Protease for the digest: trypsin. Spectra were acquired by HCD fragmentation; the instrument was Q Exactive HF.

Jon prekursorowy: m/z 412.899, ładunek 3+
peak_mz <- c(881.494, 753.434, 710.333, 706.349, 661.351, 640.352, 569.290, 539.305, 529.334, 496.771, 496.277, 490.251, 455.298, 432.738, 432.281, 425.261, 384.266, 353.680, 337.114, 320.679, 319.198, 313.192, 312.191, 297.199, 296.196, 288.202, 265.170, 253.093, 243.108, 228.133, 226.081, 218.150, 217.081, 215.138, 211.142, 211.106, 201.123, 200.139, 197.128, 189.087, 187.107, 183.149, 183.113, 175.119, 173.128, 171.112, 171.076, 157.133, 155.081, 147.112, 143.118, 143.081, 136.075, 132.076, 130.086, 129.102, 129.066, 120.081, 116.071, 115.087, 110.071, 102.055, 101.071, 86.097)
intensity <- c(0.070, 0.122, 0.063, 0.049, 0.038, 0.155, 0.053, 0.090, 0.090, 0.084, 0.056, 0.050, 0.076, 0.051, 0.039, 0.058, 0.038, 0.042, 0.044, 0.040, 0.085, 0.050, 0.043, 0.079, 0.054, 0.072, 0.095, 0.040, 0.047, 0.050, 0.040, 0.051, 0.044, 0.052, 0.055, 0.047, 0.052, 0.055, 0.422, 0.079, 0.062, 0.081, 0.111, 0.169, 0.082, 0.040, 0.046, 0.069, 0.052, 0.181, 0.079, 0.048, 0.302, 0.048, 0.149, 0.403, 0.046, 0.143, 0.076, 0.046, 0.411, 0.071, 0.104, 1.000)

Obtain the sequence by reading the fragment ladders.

Converting the precursor at m/z 412.899 (3+) to neutral mass gives 1235.675 Da.

y ladder as read from the C-terminus, with water plus a proton (19.018) as the base:
y1 175.119: +156.101 = R
y2 288.202: +113.083 = L/I
y3 425.261: +137.059 = H
y4 539.305: +114.044 = N
y5 640.352: +101.047 = T
y6 753.434: +113.082 = L/I
y7 881.494: +128.060 = Q
MH+ exceeds the last y ion by 355.19, corresponding to a gap that this step does not resolve

So far the sequence reads (355.19 Da)QLTNHLR, with masses in place of the unread parts. Mass does not tell L from I, so L stands for either.

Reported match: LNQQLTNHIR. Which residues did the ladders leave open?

The gap of 355.19 is LNQ, calculated 355.186.
Total: 1235.673 Da calculated, 1235.675 Da from the precursor.

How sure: confident
Annotated peaks:
  86.097 imm L/I
  110.071 imm H
  175.119 y1+
  640.352 y5+
  753.434 y6+
  101.071 imm Q
  539.305 y4+
  496.771 y8-NH3++
  288.202 y2+
  881.494 y7+
  425.261 y3+
  496.277 y8-H2O++
  200.139 a2+
  432.738 y7-NH3++
  228.133 b2+
  211.106 b2-NH3+
  320.679 y5++